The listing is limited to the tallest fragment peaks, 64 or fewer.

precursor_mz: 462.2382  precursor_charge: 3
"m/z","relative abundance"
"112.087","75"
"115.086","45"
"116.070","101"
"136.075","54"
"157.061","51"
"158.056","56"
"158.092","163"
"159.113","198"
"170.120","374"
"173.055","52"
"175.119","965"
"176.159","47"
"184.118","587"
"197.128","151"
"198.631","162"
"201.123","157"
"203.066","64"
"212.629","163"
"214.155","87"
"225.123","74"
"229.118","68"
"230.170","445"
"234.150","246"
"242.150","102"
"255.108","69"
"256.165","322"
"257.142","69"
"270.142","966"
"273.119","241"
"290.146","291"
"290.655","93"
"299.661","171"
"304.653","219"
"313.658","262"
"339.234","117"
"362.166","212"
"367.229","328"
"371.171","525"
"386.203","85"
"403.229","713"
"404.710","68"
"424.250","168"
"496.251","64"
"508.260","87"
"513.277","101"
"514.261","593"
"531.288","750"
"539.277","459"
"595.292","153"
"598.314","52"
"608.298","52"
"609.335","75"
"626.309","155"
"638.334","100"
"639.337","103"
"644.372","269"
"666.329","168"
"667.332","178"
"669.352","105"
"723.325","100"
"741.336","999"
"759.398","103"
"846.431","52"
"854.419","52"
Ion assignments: 175.119 -> y1 +R | 290.146 -> y2 +D | 403.229 -> y3 +L | 531.288 -> y4 +Q | 644.372 -> y5 +L | 759.398 -> y6 +D | 846.431 -> y7 +S | 367.229 -> b1 +(tmt)-H | 184.118 -> b1++ | 424.250 -> b2 +G | 212.629 -> b2++ | 539.277 -> b3 +D | 270.142 -> b3++ | 626.309 -> b4 +S | 313.658 -> b4++ | 741.336 -> b5 +D | 371.171 -> b5++ | 854.419 -> b6 +L | 158.092 -> y1-NH3 | 273.119 -> y2-NH3 | 386.203 -> y3-NH3 | 513.277 -> y4-H2O | 514.261 -> y4-NH3 | 257.142 -> y4-H2O++ | 608.298 -> b4-H2O | 304.653 -> b4-H2O++ | 723.325 -> b5-H2O | 362.166 -> b5-H2O++ | 339.234 -> a1 | 598.314 -> a4 | 173.055 -> int GD | 201.123 -> int DL-CO | 203.066 -> int DS | 214.155 -> int LQ-CO | 229.118 -> int DL | 242.150 -> int LQ | 112.087 -> immonium R-NH3 | 230.170 -> cleaved tag
Assignment: (tmt)-HGDSDLQLDR (0.99)
Mods: a TMT 6/10/11-plex tag on the N-terminus | Molecular formula: C54[13C]4H94N17[15N]O21 | Monoisotopic mass: 1383.6945 Da | Error: -1.3 ppm | Explained intensity: 77% | Bond coverage: 9 of 9 | From protein: Tubulin beta chain (TUBB, P07437) | Residues whose order the peaks leave open: none

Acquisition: Organism(s): Homo sapiens. Sample conditions: strain: SK-N-SH; material: cells; extract: streptavidin enrichment of probe-labelled proteins, tryptic peptides; fraction: fraction 1. Digested with trypsin. These are HCD spectra acquired on Orbitrap Fusion.